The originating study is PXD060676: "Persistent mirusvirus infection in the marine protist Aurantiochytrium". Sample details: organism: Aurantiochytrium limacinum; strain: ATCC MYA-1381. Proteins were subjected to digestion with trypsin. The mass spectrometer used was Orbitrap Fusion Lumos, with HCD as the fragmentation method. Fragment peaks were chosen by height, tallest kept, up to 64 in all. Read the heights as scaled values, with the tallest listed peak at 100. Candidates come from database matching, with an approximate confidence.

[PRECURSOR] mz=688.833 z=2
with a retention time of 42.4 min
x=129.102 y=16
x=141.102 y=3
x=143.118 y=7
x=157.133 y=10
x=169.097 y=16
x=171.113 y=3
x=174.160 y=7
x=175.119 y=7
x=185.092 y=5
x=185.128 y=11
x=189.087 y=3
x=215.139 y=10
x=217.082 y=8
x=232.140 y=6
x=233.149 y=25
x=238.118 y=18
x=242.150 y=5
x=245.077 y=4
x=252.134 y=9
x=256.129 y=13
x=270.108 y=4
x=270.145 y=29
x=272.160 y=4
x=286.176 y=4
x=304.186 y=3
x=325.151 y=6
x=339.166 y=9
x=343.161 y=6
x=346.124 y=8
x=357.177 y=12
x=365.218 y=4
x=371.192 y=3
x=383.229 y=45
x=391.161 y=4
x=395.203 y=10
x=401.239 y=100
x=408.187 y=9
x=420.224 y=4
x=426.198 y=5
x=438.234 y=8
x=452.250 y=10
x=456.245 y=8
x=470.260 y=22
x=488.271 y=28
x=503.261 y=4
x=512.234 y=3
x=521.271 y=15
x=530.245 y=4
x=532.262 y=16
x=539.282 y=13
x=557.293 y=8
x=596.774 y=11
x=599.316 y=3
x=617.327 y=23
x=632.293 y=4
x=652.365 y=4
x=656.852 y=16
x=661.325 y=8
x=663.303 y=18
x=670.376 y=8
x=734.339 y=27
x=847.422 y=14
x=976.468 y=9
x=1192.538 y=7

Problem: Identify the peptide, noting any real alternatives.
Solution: LASEELAMHYGR
Certainty: secure

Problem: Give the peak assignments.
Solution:
y6: 734.34
y5: 663.30
y4: 532.26
y7: 847.42
y10 2+: 596.77
b2: 185.13
y3: 395.20
a2: 157.13
y8: 976.47
internal-SEE: 346.12
y1: 175.12
y10: 1192.54
y2: 232.14
y11 2+: 632.29
b3: 272.16
b5: 530.25
b5-H2O: 512.23

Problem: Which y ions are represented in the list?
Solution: y1, y2, y3, y4, y5, y6, y7, y8, y10 and y11.

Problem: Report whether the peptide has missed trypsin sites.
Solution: None were missed.